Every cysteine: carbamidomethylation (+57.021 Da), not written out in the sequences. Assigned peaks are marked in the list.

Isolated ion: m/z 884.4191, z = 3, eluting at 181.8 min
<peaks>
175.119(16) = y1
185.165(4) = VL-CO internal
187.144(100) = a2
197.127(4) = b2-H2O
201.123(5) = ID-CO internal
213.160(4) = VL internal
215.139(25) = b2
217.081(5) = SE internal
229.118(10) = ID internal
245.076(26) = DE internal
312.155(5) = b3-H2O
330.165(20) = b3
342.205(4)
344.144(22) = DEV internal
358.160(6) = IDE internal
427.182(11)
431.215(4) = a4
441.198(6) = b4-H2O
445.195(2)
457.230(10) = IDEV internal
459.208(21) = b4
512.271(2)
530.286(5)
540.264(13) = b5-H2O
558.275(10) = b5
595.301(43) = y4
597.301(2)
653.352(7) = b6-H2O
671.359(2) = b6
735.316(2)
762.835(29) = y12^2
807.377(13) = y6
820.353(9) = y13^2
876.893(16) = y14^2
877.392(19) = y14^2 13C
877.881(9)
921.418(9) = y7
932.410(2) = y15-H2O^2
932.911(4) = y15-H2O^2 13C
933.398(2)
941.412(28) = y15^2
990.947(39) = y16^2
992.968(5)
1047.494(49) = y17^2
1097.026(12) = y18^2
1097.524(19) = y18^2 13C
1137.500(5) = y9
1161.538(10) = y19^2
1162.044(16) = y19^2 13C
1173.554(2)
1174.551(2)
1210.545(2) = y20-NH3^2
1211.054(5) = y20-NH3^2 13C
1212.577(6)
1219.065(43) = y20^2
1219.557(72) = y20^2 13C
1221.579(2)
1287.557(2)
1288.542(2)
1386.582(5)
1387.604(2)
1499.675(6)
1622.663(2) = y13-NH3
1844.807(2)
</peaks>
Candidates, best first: {"TIDEVLVEIDACRSENPDCFIR": "firm, 99%"}
Modified residues: only the fixed ones; Molecular formula: C111H179N31O40S2; Error: -0.5 ppm; Intensity explained: 91%; Bond coverage: 14 of 21; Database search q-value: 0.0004; Neutral mass: 2650.235 Da

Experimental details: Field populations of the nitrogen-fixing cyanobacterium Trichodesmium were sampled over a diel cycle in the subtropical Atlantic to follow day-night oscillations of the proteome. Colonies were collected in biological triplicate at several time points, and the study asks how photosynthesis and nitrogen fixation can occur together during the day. The sample: organism: Trichodesmium; material: colonies of mixed morphology; setting: open ocean surface, subtropical Atlantic; extract: SDS protein extract, tryptic digest. Digest: trypsin. Data acquired on Q Exactive HF.